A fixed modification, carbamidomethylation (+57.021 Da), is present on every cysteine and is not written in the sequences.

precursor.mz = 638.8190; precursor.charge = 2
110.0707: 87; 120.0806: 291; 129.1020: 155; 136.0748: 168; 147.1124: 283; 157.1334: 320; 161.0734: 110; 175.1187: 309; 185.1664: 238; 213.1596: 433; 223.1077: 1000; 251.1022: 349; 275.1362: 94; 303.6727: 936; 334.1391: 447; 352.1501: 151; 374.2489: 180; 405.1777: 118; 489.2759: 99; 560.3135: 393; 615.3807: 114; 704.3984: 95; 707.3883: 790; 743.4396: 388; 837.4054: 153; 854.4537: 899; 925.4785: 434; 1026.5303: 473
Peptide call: SYTAFFADAKR
Posterior probability: 0.99
Next best: none
Monoisotopic mass: 1275.6248 Da | Precursor mass error: -1.0 ppm | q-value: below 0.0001 | Protein's organism: Streptococcus mutans | Stretches of unproven order: S1-Y2, A9-K10
Peak labels:
ion	m/z
F immonium	120.0806
Y immonium	136.0748
y1	175.1187
a2	223.1077
b2	251.1022
b3-H2O	334.1391
b3	352.1501
y3	374.2489
b4-H2O	405.1777
y4	489.2759
y5	560.3135
y6	707.3883
y7	854.4537
y8	925.4785
y9	1026.5303

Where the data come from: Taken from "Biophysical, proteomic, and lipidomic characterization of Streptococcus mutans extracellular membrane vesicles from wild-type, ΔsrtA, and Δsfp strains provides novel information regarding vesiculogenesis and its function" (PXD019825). The material is from Streptococcus mutans serotype C. The sample: material: cytoplasmic membrane; medium: Terleckyj defined medium; genotype: wild type. Digest: trypsin. Acquisition instrument: Q Exactive HF.